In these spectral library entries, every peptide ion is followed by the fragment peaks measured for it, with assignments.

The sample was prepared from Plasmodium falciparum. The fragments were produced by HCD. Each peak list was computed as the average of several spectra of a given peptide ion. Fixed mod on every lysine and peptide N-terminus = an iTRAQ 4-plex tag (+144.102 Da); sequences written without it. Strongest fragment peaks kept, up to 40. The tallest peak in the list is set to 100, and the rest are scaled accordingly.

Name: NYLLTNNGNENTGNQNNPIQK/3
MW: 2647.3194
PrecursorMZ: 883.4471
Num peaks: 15
291.213 55 y1
315.208 18 y4++
402.244 14 y2-NH3
419.271 39 y2
422.213 16 b2
535.296 55 b3
629.407 100 y4
648.380 63 b4
743.447 29 y5
749.425 17 b5
857.492 24 y6
863.478 17
864.465 13
978.499 14
985.545 10 y7
Estimated confidence: 0.99